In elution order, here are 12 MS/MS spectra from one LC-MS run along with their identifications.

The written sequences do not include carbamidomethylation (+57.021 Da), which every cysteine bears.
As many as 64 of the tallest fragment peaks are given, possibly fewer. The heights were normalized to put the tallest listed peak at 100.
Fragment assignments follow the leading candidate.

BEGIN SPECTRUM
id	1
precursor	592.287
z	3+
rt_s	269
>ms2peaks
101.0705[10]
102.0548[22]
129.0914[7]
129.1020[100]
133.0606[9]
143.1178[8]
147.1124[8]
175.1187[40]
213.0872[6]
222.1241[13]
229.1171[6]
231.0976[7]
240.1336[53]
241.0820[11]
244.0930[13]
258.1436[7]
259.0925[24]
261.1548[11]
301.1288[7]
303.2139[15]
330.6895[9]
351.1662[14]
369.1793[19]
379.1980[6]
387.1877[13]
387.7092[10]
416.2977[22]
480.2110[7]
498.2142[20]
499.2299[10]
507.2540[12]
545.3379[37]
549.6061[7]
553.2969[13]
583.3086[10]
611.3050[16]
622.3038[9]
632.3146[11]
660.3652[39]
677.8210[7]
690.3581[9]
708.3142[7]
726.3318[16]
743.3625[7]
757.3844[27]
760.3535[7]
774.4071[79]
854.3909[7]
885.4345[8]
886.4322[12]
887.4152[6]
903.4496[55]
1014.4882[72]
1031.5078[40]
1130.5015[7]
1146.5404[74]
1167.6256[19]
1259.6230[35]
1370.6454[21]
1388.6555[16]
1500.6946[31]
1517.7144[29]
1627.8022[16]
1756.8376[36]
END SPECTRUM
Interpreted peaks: {"101.0705": "immonium Q", "102.0548": "a1", "175.1187": "y1", "229.1171": "int ID", "231.0976": "int EE-CO", "240.1336": "b2-H2O", "241.0820": "int EE-H2O", "244.0930": "int DQ", "258.1436": "b2", "259.0925": "int EE", "303.2139": "y2", "330.6895": "y5^2", "369.1793": "b3-H2O", "379.1980": "y6-NH3^2", "387.1877": "b3", "387.7092": "y6^2", "416.2977": "y3", "498.2142": "b4-H2O", "507.2540": "y8-H2O^2", "545.3379": "y4", "611.3050": "b5-H2O", "660.3652": "y5", "726.3318": "b6-H2O", "757.3844": "y6-NH3", "774.4071": "y6", "854.3909": "b7-H2O", "885.4345": "y7-H2O", "886.4322": "y7-NH3", "903.4496": "y7", "1014.4882": "y8-NH3", "1031.5078": "y8", "1146.5404": "y9", "1259.6230": "y10", "1370.6454": "y11-H2O", "1388.6555": "y11", "1500.6946": "y12-NH3", "1517.7144": "y12", "1627.8022": "y13-H2O"}
Suggested sequence: EKEEIDQENDELKR (99%)

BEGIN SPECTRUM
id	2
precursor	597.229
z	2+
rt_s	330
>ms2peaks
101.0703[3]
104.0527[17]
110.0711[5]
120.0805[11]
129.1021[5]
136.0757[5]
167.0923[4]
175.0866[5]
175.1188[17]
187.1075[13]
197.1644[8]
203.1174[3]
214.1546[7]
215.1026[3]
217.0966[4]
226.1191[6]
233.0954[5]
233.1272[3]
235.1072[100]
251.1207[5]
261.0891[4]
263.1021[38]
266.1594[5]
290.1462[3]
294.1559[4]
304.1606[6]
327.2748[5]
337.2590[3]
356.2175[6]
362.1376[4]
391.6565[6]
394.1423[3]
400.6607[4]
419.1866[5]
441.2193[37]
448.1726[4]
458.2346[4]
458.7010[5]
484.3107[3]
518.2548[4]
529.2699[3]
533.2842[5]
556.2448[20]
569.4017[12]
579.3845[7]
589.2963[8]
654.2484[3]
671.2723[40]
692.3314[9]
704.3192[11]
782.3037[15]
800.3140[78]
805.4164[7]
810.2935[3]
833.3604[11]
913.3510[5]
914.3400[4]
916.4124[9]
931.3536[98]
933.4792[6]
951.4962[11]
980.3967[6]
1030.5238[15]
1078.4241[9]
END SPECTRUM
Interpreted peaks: {"104.0527": "immonium M", "110.0711": "immonium H", "120.0805": "immonium F", "175.1188": "y1", "233.0954": "int ME-CO", "235.1072": "a2", "261.0891": "int ME", "263.1021": "b2", "304.1606": "y2", "391.6565": "y6-H2O^2", "394.1423": "b3", "400.6607": "y6^2", "441.2193": "y3", "556.2448": "y4", "654.2484": "y5-NH3", "671.2723": "y5", "782.3037": "y6-H2O", "800.3140": "y6", "913.3510": "y7-H2O", "931.3536": "y7", "1078.4241": "y8"}
Suggested sequence: DFMEDDHER (99%)

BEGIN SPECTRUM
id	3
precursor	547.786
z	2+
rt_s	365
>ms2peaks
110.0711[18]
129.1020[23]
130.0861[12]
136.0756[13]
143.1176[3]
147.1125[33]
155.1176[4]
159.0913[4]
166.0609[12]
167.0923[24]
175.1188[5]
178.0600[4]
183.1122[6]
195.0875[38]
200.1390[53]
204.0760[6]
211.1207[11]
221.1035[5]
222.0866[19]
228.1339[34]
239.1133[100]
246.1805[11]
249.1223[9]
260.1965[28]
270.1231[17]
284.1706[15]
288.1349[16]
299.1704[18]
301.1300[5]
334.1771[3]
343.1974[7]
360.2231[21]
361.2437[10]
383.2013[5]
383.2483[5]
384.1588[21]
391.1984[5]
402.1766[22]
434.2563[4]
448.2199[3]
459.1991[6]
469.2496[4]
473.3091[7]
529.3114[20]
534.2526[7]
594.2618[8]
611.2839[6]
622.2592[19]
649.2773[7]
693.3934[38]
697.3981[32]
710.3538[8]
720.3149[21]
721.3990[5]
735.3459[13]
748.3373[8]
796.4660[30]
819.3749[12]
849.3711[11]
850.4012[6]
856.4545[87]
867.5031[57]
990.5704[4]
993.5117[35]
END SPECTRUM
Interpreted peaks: {"110.0711": "immonium H", "129.1020": "y1-H2O", "130.0861": "y1-NH3", "136.0756": "immonium Y", "147.1125": "y1", "200.1390": "int IN-CO", "211.1207": "a2", "221.1035": "b2-H2O", "228.1339": "int IN", "239.1133": "b2", "246.1805": "y2", "301.1300": "int HY", "334.1771": "int GYI", "343.1974": "y3-NH3", "360.2231": "y3", "391.1984": "int YIN", "402.1766": "b3", "448.2199": "int GYIN", "459.1991": "b4", "473.3091": "y4", "594.2618": "a5", "622.2592": "b5", "693.3934": "y6", "735.3459": "b6", "856.4545": "y7", "993.5117": "y8"}
Suggested sequence: THYGYINVK (99%)

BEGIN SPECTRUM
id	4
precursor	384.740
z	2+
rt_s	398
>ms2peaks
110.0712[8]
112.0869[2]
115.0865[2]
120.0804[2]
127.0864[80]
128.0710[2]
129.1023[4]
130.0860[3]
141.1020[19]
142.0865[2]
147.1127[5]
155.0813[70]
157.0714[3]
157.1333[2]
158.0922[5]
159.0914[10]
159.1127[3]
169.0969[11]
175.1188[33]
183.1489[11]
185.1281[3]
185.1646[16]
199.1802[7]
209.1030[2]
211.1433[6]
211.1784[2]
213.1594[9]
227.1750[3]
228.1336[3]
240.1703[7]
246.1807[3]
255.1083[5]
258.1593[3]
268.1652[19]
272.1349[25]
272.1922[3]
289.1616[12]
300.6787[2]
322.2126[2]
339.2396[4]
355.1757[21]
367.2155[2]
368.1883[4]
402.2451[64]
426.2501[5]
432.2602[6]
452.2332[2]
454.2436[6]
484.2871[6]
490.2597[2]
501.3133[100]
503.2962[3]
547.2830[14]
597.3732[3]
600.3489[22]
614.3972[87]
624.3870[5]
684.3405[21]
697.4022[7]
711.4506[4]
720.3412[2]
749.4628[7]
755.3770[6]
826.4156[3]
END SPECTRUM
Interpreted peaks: {"112.0869": "immonium R-NH3", "127.0864": "a2", "155.0813": "b2", "158.0922": "y1-NH3", "175.1188": "y1", "183.1489": "int PL-CO", "185.1646": "int LV-CO", "211.1433": "int PL", "213.1594": "int LV", "228.1336": "int IN", "240.1703": "a3", "268.1652": "b3", "272.1349": "y2-NH3", "289.1616": "y2", "402.2451": "y3", "484.2871": "y4-NH3", "501.3133": "y4", "597.3732": "y5-NH3", "614.3972": "y5", "711.4506": "y6"}
Suggested sequence: GPLVINR (85%); GPLVLNR (10%)
Leucine and isoleucine cannot be told apart here.

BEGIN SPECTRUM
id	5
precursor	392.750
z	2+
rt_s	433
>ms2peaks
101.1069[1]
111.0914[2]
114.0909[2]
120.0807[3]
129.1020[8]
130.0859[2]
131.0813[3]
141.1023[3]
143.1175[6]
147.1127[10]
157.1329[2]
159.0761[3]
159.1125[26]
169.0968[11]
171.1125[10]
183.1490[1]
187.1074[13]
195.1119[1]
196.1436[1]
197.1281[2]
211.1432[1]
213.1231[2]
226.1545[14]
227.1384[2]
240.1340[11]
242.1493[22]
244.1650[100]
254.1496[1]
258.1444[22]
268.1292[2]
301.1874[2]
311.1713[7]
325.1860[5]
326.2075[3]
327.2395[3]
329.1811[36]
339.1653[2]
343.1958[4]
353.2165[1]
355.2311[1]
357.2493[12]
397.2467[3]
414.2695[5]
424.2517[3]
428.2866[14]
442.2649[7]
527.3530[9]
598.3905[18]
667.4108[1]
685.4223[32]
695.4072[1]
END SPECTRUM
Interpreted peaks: {"101.1069": "immonium K", "129.1020": "y1-H2O", "130.0859": "y1-NH3", "131.0813": "int SA-CO", "143.1175": "int AV-CO", "147.1127": "y1", "159.0761": "int SA", "159.1125": "a2", "169.0968": "b2-H2O", "171.1125": "int AV", "183.1490": "int LP-CO", "187.1074": "b2", "211.1432": "int LP", "226.1545": "y2-H2O", "227.1384": "y2-NH3", "240.1340": "b3-H2O", "242.1493": "int AVA", "244.1650": "y2", "258.1444": "b3", "329.1811": "int SAVA", "355.2311": "int AVAL", "357.2493": "y3", "428.2866": "y4", "527.3530": "y5", "598.3905": "y6", "667.4108": "y7-H2O", "685.4223": "y7"}
Suggested sequence: VSAVALPK (99%)

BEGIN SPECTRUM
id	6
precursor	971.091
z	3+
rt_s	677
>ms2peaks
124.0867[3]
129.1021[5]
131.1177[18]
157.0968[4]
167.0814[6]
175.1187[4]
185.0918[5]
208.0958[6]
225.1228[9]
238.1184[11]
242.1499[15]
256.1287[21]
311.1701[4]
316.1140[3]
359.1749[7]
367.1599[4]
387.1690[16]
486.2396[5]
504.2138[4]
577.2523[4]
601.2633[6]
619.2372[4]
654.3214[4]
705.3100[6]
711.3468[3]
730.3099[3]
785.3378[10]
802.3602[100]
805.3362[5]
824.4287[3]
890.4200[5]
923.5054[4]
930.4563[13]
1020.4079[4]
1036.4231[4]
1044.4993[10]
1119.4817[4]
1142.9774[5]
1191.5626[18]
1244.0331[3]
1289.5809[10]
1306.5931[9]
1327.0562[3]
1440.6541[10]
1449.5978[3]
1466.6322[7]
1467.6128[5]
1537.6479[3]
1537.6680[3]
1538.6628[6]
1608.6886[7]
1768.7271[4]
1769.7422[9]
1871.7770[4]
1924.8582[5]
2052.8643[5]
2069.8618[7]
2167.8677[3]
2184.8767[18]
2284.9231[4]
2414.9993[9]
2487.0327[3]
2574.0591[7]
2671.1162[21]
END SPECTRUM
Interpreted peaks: {"157.0968": "int PS-CO", "167.0814": "int PS-H2O", "175.1187": "y1", "185.0918": "int PS", "225.1228": "b2-NH3", "238.1184": "int PSA-H2O", "242.1499": "b2", "256.1287": "int PSA", "316.1140": "int DEA", "387.1690": "int PSAM", "486.2396": "int PSAMV", "577.2523": "y4", "601.2633": "int PSAMVD", "705.3100": "y6", "785.3378": "y7-NH3", "802.3602": "y7", "930.4563": "y8", "1044.4993": "y9", "1191.5626": "y10", "1289.5809": "y11-NH3", "1306.5931": "y11", "1327.0562": "y24-NH3^2", "1449.5978": "y12-NH3", "1466.6322": "y12", "1537.6680": "y13", "1608.6886": "y14", "1768.7271": "y15", "1769.7422": "y15 M+1", "2069.8618": "y18", "2167.8677": "y19-NH3", "2184.8767": "y19", "2414.9993": "y21"}
Suggested sequence: LQPSAMVDEATCAACDFNKPGANCQR (99%)

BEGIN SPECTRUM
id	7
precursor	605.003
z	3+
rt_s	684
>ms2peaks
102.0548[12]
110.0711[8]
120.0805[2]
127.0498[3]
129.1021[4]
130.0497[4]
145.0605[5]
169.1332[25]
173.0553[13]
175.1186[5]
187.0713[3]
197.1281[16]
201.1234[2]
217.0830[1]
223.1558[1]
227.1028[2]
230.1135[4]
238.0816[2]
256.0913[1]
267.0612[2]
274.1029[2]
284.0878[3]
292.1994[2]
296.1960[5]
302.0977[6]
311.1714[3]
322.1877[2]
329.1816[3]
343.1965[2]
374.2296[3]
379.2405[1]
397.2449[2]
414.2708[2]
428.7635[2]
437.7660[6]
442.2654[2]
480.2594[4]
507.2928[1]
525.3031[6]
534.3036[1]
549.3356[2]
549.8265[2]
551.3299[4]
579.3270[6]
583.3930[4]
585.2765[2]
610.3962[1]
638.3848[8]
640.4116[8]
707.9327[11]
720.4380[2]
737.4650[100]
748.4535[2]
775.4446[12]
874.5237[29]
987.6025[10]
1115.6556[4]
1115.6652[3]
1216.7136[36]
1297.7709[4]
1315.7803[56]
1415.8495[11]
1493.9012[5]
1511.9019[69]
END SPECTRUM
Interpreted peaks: {"102.0548": "immonium E", "110.0711": "immonium H", "145.0605": "a2", "169.1332": "int PV-CO", "173.0553": "b2", "175.1186": "y1", "187.0713": "int GE", "197.1281": "int PV", "201.1234": "int VT", "227.1028": "int EP", "230.1135": "int TQ", "274.1029": "a3", "284.0878": "b3-H2O", "292.1994": "y5^2", "296.1960": "int PVV", "302.0977": "b3", "311.1714": "int VTQ-H2O", "329.1816": "int VTQ", "343.1965": "int TQL", "397.2449": "int PVVT", "437.7660": "y8^2", "442.2654": "int VTQL", "525.3031": "int PVVTQ", "549.8265": "y10-NH3^2", "583.3930": "y5", "638.3848": "int PVVTQL", "640.4116": "y6", "707.9327": "y13^2", "720.4380": "y7-NH3", "737.4650": "y7", "874.5237": "y8", "987.6025": "y9", "1115.6652": "y10", "1216.7136": "y11", "1297.7709": "y12-H2O", "1315.7803": "y12", "1493.9012": "y14-H2O", "1511.9019": "y14"}
Suggested sequence: DGEPVVTQLHPGPIVVR (99%)

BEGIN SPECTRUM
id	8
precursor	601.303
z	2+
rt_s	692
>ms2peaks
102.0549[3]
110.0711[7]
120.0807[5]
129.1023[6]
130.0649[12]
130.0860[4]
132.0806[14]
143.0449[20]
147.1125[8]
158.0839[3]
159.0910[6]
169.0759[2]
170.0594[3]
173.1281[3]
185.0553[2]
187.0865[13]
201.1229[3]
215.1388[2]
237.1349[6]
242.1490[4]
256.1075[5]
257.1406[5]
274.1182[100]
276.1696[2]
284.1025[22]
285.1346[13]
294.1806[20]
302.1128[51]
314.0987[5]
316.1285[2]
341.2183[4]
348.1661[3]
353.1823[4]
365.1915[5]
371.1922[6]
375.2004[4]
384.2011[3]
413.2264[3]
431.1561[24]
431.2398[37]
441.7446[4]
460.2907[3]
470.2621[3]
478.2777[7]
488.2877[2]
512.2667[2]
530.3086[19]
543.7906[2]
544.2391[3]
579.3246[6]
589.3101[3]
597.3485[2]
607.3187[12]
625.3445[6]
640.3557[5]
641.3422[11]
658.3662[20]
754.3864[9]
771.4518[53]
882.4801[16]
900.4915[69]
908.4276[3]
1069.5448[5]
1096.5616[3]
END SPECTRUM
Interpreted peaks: {"102.0549": "immonium E", "110.0711": "immonium H", "120.0807": "immonium F", "129.1023": "y1-H2O", "130.0860": "y1-NH3", "147.1125": "y1", "159.0910": "immonium W", "237.1349": "int VH", "242.1490": "int LQ", "257.1406": "int HF-CO", "274.1182": "a2", "276.1696": "y2-H2O", "284.1025": "b2-H2O", "285.1346": "int HF", "294.1806": "y2", "302.1128": "b2", "316.1285": "int WE", "341.2183": "int LQV", "353.1823": "int ELQ-H2O", "365.1915": "int QVH", "371.1922": "int ELQ", "384.2011": "int VHF", "413.2264": "y3-H2O", "431.1561": "b3", "431.2398": "y3", "441.7446": "y7-H2O^2", "470.2621": "int ELQV", "478.2777": "int LQVH", "530.3086": "y4", "543.7906": "y8^2", "544.2391": "b4", "641.3422": "y5-NH3", "658.3662": "y5", "771.4518": "y6", "882.4801": "y7-H2O", "900.4915": "y7", "908.4276": "b7", "1069.5448": "y8-NH3"}
Suggested sequence: DWELQVHFK (99%)

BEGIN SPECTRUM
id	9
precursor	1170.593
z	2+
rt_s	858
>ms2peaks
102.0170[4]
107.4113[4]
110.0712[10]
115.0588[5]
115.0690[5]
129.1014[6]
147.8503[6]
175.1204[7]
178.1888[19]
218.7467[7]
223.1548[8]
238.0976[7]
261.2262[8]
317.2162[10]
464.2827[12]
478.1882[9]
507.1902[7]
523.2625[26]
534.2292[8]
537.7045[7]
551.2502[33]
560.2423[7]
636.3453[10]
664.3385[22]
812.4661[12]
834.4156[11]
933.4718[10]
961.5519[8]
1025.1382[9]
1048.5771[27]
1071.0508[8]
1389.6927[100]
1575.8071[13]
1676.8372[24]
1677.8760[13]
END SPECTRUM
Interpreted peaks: {"110.0712": "immonium H", "175.1204": "y1", "523.2625": "a5", "534.2292": "b5-NH3", "551.2502": "b5", "636.3453": "a6", "664.3385": "b6", "834.4156": "b8-H2O", "933.4718": "b9-H2O", "961.5519": "y8", "1048.5771": "y9", "1389.6927": "y12", "1575.8071": "y14", "1676.8372": "y15"}
Suggested sequence: LDANHITSVPEDSFEGLVQLR (90%)

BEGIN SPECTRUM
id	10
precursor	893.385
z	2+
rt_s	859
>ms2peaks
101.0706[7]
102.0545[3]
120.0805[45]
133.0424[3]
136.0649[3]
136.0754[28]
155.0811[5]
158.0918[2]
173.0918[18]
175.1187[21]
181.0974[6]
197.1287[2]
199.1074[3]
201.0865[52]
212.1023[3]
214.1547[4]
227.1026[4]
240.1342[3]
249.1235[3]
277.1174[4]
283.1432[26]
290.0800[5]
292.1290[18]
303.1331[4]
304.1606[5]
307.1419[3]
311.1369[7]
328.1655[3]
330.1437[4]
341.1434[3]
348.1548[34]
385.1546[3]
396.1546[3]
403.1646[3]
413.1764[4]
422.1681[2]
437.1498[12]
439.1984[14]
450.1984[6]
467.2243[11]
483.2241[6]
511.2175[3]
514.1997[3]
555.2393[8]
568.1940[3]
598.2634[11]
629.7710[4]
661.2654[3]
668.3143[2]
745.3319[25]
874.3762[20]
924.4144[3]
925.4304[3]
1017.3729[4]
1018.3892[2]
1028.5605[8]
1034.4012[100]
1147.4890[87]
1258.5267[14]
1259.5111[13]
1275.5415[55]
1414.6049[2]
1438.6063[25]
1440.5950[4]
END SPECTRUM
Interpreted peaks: {"101.0706": "immonium Q", "102.0545": "immonium E", "120.0805": "immonium F", "133.0424": "immonium C(cam)", "136.0754": "immonium Y", "158.0918": "y1-NH3", "173.0918": "a2", "175.1187": "y1", "201.0865": "b2", "249.1235": "int EF-CO", "277.1174": "int EF", "283.1432": "int FY-CO", "290.0800": "int CE", "292.1290": "int YQ", "304.1606": "y2", "311.1369": "int FY", "330.1437": "b3-H2O", "348.1548": "b3", "385.1546": "int ICE-H2O", "403.1646": "int ICE", "437.1498": "int CEF", "439.1984": "int FYQ", "450.1984": "y3-NH3", "467.2243": "y3", "483.2241": "a4", "511.2175": "b4", "598.2634": "y4", "745.3319": "y5", "874.3762": "y6", "1017.3729": "y7-NH3", "1034.4012": "y7", "1147.4890": "y8", "1258.5267": "y9-NH3", "1275.5415": "y9", "1438.6063": "y10"}
Suggested sequence: AEFYQICEFMYER (99%)

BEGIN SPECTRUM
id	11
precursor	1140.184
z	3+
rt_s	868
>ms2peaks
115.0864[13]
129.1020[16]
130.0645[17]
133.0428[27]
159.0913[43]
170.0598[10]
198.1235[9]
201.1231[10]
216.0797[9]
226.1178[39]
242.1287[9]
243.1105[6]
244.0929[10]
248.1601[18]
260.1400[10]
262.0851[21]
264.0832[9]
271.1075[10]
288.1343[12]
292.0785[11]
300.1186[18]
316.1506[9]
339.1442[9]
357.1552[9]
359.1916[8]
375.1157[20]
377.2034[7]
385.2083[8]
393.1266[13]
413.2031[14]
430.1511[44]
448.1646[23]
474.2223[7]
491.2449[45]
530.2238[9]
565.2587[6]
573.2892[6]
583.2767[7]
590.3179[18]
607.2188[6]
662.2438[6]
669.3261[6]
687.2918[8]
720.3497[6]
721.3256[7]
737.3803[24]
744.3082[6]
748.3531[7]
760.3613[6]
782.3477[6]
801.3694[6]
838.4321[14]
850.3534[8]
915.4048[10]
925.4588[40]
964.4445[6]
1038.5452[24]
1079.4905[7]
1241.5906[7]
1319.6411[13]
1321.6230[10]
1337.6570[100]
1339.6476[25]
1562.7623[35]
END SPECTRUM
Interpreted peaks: {"129.1020": "y1-H2O", "133.0428": "immonium C(cam)", "159.0913": "immonium W", "198.1235": "int PQ-CO", "201.1231": "int TV", "226.1178": "int PQ", "244.0929": "int QD", "248.1601": "y2", "260.1400": "a2", "262.0851": "int TC", "264.0832": "int CM-CO", "288.1343": "b2", "292.0785": "int CM", "300.1186": "int PSD", "316.1506": "int TVD", "359.1916": "y3-H2O", "375.1157": "int TCM-H2O", "377.2034": "y3", "393.1266": "int TCM", "413.2031": "int PSDL", "430.1511": "b3-H2O", "448.1646": "b3", "474.2223": "y4-NH3", "491.2449": "y4", "573.2892": "y5-NH3", "590.3179": "y5", "662.2438": "b5-H2O", "669.3261": "y12^2", "720.3497": "y6-NH3", "737.3803": "y6", "838.4321": "y7", "925.4588": "y8", "1038.5452": "y9", "1319.6411": "y12-H2O", "1337.6570": "y12", "1562.7623": "y14"}
Suggested sequence: WTCMTVDLEADKQDYPQPSDLSTFVNETK (90%)

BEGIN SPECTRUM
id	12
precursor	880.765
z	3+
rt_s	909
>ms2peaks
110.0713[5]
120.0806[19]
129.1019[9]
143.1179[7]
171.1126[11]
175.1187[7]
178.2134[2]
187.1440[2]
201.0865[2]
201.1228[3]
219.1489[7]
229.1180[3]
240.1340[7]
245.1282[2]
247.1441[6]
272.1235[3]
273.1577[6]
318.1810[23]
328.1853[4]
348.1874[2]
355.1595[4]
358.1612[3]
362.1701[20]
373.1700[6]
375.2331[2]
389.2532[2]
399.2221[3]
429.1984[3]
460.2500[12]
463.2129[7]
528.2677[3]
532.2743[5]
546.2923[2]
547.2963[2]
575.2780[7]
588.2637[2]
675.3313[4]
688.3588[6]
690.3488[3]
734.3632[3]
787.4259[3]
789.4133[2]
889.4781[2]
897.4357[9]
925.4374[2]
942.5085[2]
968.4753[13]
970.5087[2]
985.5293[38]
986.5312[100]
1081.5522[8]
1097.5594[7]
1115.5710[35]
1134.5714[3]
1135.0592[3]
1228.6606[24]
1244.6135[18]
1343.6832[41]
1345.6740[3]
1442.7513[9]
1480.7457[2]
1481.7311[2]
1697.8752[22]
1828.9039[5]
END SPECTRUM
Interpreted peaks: {"110.0713": "immonium H", "120.0806": "immonium F", "175.1187": "y1", "240.1340": "b2-H2O", "328.1853": "int VDL", "355.1595": "b3-H2O", "373.1700": "b3", "375.2331": "y3", "532.2743": "y9-H2O^2", "588.2637": "int PFEVD", "734.3632": "y6", "897.4357": "y7", "968.4753": "y8", "1081.5522": "y9", "1134.5714": "y19^2", "1244.6135": "y10", "1343.6832": "y11", "1480.7457": "y12"}
Suggested sequence: EKDPFEVDLSHVYLAYTEESLR (90%)

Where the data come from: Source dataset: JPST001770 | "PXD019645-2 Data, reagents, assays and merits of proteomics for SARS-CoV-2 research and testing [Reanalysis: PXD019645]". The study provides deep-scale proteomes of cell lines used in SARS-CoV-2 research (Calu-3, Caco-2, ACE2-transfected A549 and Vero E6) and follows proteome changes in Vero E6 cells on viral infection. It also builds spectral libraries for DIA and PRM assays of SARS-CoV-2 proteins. Proteins were subjected to digestion with trypsin. Analysis was carried out on Orbitrap Fusion Lumos.